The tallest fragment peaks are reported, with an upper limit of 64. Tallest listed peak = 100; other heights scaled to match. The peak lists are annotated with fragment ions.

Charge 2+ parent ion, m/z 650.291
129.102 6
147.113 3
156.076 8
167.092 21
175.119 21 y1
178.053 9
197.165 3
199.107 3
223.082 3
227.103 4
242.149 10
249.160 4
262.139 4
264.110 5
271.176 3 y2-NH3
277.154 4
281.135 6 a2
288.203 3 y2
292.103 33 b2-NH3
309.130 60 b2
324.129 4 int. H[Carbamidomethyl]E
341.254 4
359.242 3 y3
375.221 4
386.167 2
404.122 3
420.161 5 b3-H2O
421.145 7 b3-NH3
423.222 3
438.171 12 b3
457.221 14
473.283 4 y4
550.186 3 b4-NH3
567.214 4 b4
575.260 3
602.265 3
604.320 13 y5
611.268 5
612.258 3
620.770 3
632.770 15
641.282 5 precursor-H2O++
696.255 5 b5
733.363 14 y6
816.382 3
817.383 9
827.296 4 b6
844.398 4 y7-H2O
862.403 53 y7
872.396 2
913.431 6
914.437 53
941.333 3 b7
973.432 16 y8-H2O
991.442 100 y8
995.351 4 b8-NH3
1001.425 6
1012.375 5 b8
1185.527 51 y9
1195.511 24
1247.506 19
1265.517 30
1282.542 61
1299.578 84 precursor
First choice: NH[Carbamidomethyl]EEEMNALR, probability 0.80; [Carbamidomethyl]-NHEEEMNALR, probability 0.10

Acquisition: The sample originates from Mus musculus. Peptides were produced with trypsin as the protease. The experiment used Orbitrap Fusion Lumos as its mass spectrometer. The peak lists were processed by MaxQuant, which moves fragments of known charge to their 1+ m/z.